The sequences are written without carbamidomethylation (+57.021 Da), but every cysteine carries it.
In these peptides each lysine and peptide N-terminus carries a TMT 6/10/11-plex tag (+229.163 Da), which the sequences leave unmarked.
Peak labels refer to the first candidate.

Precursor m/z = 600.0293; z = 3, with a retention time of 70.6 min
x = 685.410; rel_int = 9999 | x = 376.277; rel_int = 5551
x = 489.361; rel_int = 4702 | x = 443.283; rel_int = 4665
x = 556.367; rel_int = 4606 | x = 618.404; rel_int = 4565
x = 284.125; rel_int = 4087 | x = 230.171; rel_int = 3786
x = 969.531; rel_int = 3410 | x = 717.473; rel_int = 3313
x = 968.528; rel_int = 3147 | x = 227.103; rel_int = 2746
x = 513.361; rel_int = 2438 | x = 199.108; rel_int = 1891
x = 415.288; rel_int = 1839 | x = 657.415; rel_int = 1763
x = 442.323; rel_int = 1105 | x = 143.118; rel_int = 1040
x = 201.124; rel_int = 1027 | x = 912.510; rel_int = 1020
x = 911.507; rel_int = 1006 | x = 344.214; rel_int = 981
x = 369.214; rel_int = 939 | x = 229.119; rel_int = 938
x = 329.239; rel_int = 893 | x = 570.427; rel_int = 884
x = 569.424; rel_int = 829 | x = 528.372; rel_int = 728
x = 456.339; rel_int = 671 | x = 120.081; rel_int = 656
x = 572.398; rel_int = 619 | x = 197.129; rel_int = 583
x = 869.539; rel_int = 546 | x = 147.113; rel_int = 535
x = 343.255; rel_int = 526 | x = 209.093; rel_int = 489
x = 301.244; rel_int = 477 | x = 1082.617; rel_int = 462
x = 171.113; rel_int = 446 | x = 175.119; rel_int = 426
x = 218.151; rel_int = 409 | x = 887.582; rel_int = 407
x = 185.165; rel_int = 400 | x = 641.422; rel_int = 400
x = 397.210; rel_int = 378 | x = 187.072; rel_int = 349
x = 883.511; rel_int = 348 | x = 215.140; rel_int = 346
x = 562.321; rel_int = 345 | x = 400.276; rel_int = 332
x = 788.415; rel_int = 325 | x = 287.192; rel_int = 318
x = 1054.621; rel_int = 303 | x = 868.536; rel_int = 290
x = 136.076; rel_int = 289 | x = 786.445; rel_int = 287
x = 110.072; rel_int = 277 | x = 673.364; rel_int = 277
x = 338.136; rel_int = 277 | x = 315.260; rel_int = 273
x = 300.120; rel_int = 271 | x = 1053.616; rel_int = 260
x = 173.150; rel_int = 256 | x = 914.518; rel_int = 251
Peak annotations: 685.410 [b5]; 376.277 [y1]; 489.361 [y2]; 443.283 [b3]; 556.367 [b4]; 618.404 [y3]; 284.125 [int PEG]; 230.171 [whole tag]; 969.531 [b8+i]; 717.473 [y4]; 968.528 [b8]; 227.103 [int EP]; 199.108 [int EP-CO]; 415.288 [a3]; 657.415 [a5]; 143.118 [int GI-CO]; 201.124 [int VE-CO]; 912.510 [b7+i]; 911.507 [b7]; 344.214 [b2]; 229.119 [int VE]; 528.372 [a4]; 209.093 [int EP-H2O]; 171.113 [int GI]; 887.582 [y6]; 397.210 [int PEGI]; 187.072 [int EG]; 883.511 [a7]; 287.192 [b1]
Putative peptide: GGVLEPEGIVEIK (99%)
Modified residues: only the fixed ones | Elemental formula: C76[13C]8H142N16[15N]2O24 | Calculated mass: 1797.0653 Da | Error: +0.4 ppm | Source protein: Acetyl-CoA carboxylase, isoform A (Acc, A1Z784) | Protein positions: 2246-2258 | Protein's organism: Drosophila melanogaster | Precursor neutral mass: 1797.066 Da

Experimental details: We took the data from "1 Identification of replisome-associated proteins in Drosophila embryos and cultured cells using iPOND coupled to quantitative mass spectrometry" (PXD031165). The sample originates from Drosophila melanogaster. Recorded for this sample: extract: iPOND streptavidin pull-down of EdU-labelled nascent chromatin; multiplexed conditions: EdU pulse and thymidine chase replicates. Digested with trypsin. The experiment used HCD for fragmentation.